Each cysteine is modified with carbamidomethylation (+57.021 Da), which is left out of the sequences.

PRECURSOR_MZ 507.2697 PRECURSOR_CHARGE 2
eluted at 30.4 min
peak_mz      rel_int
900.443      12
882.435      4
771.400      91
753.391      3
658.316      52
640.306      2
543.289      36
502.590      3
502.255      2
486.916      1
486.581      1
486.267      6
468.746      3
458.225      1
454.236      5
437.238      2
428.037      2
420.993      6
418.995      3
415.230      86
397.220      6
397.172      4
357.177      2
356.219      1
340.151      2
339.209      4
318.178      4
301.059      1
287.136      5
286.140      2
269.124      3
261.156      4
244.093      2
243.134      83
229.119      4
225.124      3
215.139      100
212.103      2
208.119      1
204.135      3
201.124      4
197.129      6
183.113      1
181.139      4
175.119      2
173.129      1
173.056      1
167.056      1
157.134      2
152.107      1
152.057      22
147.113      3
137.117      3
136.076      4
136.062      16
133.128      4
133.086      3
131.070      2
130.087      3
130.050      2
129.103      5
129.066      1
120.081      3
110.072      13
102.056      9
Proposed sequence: LELDGAPGGGK - very strong
Chemical formula: C43H72N12O16
Intensity explained: 79%
Bond coverage: 10 of 10
Protein: Protein RCC2 (RCC2, Q9P258)
Residues: 57-67
Stretches of unproven order: none
What each peak is:
immonium E 102.056
int. GA 129.066
y1-H2O 129.103
y1-NH3 130.087
y1 147.113
int. DG 173.056
int. LD-CO 201.124
y2 204.135
y5++ 208.119
int. PGG 212.103
a2 215.139
b2-H2O 225.124
int. LD 229.119
b2 243.134
int. DGA 244.093
y3 261.156
int. PGGG 269.124
int. LDG 286.140
y4 318.178
b3 356.219
int. LDGA 357.177
y5 415.230
y6 486.267
y7 543.289
y8-H2O 640.306
y8 658.316
y9 771.400
y10-H2O 882.435
y10 900.443

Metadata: The origin of the sample is Homo sapiens. Sample details: strain: SH-SY5Y; material: cells; genotype: tetracycline-inducible TrkA expression, induced; treatment: NGF with and without cycloheximide, unstimulated control (SILAC mix); method: Q Exactive, triple SILAC labelling; extract: phosphopeptides, SCX fractionation and TiO2 enrichment; silac time points: 0 min, 120 min, 120 min with cycloheximide; fraction: SCX S09_S10_S11. Frag. method: HCD.